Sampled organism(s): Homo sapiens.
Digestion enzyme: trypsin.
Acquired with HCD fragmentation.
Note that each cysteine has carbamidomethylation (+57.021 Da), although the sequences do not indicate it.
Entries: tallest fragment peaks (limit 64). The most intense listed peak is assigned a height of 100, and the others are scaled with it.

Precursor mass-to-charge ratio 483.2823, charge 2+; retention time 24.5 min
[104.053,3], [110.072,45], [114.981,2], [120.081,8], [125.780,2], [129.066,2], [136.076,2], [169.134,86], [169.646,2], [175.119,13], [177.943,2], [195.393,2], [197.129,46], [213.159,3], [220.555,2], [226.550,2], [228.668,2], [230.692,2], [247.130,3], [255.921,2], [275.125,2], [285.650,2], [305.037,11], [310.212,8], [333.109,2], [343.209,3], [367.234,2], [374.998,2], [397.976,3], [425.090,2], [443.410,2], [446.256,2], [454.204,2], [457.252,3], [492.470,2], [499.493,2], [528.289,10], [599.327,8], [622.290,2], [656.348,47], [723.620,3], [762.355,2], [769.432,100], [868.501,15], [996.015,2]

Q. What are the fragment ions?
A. 175.119 y1, 343.209 y3, 457.252 y4, 528.289 y5, 599.327 y6, 656.348 y7, 769.432 y8, 868.501 y9, 197.129 b2, 310.212 b3, 367.234 b4, 169.134 a2, 129.066 int(GA), 213.159 int(VL)

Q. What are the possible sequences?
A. PVLGAANPAR (confident)